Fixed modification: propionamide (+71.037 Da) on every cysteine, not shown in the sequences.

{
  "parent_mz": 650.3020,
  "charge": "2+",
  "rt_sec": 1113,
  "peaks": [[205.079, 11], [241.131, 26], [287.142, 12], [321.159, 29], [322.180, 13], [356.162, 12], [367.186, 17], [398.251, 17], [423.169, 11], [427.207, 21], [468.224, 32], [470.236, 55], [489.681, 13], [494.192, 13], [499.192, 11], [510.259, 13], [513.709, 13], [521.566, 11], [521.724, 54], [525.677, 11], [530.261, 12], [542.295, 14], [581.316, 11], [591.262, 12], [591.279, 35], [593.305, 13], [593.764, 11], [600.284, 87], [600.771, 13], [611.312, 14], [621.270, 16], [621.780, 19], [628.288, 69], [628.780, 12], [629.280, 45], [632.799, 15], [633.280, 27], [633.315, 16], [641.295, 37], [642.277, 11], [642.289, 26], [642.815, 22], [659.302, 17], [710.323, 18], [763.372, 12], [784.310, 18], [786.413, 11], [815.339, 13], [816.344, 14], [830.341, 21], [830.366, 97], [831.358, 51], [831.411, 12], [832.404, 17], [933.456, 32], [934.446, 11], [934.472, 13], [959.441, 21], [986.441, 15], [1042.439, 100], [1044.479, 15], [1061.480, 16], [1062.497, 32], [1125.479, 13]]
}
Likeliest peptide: TRPDGNCFYR, secure
Mods: only the fixed ones
Monoisotopic mass: 1298.5826 Da
Bond coverage: 5 of 9
Source protein: Ubiquitin thioesterase OTUB1 (OTUB1, Q96FW1)
Position in protein: 85-94
Neutral mass: 1298.589 Da
Matched peaks: 241.131 b2-NH3 | 321.159 b6 2+ | 468.224 y3-NH3 | 470.236 b4 | 521.724 y8 2+ | 591.262 y9-NH3 2+ | 641.295 b6 | 642.277 y4-NH3 | 659.302 y4 | 815.339 b7 | 830.366 y6 | 1042.439 y8 | 1125.479 b9

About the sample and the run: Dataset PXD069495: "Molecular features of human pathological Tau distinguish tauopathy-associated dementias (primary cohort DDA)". Taxon: Homo sapiens. Conditions of this sample: material: cerebral cortex; clinical group: chronic traumatic encephalopathy; extract: sarkosyl-insoluble fraction. The enzyme used for digestion was trypsin. Data acquired on timsTOF Pro.